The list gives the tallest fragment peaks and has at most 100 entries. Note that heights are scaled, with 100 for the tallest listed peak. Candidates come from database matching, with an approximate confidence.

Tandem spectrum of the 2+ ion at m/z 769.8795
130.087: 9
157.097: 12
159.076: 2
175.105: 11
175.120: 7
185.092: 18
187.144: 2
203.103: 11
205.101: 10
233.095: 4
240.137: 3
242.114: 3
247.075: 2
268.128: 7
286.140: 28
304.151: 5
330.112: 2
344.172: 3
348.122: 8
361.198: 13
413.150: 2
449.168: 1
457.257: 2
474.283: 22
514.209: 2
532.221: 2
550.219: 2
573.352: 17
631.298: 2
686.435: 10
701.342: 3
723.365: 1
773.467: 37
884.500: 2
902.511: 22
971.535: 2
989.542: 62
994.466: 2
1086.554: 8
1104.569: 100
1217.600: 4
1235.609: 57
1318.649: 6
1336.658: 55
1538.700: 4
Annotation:
  175.12 y1
  361.20 y2
  474.28 y3
  573.35 y4
  686.44 y5
  773.47 y6
  902.51 y7
  989.54 y8
  1104.57 y9
  1235.61 y10
  1336.66 y11
  203.10 b2
  304.15 b3
  550.22 b5
  344.17 y2-NH3
  457.26 y3-NH3
  884.50 y7-H2O
  971.54 y8-H2O
  1086.55 y9-H2O
  1217.60 y10-H2O
  1318.65 y11-H2O
  185.09 b2-H2O
  286.14 b3-H2O
  205.10 TM-CO internal
  233.10 TM internal
  247.08 MD internal
  330.11 TMD-H2O internal
  348.12 TMD internal
  449.17 TTMD internal
Ranked matches:
#1 TTTMDSESLVLWR [99%]
Calculated mass: 1537.7446 Da; Error: -0.1 ppm; Share of listed intensity explained: 89%; Bond coverage: 11 of 12; Taxon: Trichoplusia ni; Measured neutral mass: 1537.744 Da; Order taken from the database: none

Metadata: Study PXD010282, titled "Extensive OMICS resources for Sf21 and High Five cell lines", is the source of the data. Species listed for the study: Spodoptera frugiperda and Trichoplusia ni. Recorded for this sample: strain: High Five; material: cells; extract: tryptic peptides, high pH reversed-phase prefractionated; method: MaxQuant Andromeda peak list, HCD FTMS. The protease here was trypsin. Processing: isotope clusters collapsed and converted to charge 1; other peaks left as measured.